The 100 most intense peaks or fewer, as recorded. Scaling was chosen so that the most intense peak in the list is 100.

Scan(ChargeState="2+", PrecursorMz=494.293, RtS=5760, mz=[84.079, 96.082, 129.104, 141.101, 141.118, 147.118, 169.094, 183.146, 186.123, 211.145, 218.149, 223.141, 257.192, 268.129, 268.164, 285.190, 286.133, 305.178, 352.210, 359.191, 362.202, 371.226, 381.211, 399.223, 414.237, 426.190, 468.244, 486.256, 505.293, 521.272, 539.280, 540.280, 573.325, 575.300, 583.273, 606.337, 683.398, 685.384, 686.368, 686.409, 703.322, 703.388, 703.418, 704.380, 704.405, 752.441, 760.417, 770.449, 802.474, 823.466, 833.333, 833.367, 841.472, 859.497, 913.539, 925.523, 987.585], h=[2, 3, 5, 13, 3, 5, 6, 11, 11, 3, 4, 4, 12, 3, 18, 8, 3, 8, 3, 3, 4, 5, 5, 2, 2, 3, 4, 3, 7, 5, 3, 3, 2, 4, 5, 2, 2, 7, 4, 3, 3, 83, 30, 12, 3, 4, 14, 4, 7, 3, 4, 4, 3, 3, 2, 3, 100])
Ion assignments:
- y2, 218.149
- y3, 305.178
- y5, 505.293
- y6, 606.337
- y7, 703.388
- y8, 802.474
- b1, 186.123
- b2, 285.190
- b6, 683.398
- b7, 770.449
- b8, 841.472
- y7-18, 685.384
- y7-17, 686.368
- b2-17, 268.164
- b7-18, 752.441
- b8-18, 823.466
- a2, 257.192
- int SLSA, 359.191
- int PTSL, 399.223
- int PTSLS, 486.256
- immonium K-17, 84.079
Assignment: (cam)-KVPTSLSAK - 55% or K(cam)VPTSLSAK - 30%
The site of the modification is ambiguous.
Protein: Cytotoxicity-associated immunodominant antigen (cagA, Q9ZLT1)
Protein positions: 1032-1040
Measured neutral mass: 986.571 Da

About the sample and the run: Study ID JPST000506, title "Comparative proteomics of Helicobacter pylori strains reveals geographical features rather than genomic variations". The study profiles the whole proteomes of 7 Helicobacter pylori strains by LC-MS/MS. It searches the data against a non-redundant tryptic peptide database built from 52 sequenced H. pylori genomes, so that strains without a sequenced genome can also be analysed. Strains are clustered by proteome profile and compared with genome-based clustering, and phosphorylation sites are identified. Recorded for this sample: organism: Helicobacter pylori. Proteins were subjected to digestion with trypsin.